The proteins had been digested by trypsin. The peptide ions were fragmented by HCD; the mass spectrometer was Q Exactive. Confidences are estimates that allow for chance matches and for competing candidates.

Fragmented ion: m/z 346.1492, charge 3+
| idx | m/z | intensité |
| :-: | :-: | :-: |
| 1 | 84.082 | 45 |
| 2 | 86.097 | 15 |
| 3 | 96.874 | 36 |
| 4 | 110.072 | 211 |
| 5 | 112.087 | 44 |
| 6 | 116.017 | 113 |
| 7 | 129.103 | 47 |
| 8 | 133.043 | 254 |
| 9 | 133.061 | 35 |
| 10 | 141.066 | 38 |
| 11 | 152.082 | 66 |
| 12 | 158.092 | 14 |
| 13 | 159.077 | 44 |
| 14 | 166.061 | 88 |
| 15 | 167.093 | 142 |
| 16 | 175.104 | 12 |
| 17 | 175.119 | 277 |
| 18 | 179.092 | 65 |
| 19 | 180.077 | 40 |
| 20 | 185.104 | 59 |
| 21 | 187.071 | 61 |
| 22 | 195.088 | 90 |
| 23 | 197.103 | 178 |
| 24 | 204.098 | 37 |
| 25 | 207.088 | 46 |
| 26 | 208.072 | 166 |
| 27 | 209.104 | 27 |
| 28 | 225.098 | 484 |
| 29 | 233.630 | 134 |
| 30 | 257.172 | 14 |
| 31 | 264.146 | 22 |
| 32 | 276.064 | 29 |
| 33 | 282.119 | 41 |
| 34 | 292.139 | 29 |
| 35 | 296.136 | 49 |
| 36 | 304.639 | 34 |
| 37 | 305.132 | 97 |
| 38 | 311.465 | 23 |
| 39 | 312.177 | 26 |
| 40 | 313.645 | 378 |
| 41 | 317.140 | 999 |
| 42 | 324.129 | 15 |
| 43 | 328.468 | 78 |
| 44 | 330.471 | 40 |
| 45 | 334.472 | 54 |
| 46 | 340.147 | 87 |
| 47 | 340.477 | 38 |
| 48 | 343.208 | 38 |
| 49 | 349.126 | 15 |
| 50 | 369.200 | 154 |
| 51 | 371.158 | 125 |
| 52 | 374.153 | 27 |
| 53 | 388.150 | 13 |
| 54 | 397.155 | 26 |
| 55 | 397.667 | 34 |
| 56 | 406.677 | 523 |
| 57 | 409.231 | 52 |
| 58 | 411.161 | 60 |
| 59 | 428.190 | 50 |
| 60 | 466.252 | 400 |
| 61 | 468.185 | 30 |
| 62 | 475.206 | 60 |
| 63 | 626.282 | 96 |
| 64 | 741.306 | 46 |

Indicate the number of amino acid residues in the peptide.
It contains 8 residues.

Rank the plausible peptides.
SHADC(+57.02)PH(+57.02)R, probability 90%

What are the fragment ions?
110.072 [imm(H)], 112.087 [imm(R-NH3)], 133.043 [imm(C(cam))], 158.092 [y1-NH3+], 159.077 [int(AD-CO)], 175.119 [y1+], 185.104 [y2++], 187.071 [int(AD)], 197.103 [a2+], 207.088 [b2-H2O+], 209.104 [int(HA)], 225.098 [b2+], 233.630 [y3++], 264.146 [int(PH(+57.02)-CO)], 276.064 [int(DC(+57.02))], 292.139 [int(PH(+57.02))], 296.136 [b3+], 305.132 [y4-NH3++], 313.645 [y4++], 317.140 [y7+++], 324.129 [int(HAD)], 340.147 [p-H2O+++], 340.477 [p-NH3+++], 369.200 [y2+], 371.158 [y5++], 406.677 [y6++], 411.161 [b4+], 466.252 [y3+], 475.206 [y7++], 626.282 [y4+], 741.306 [y5+]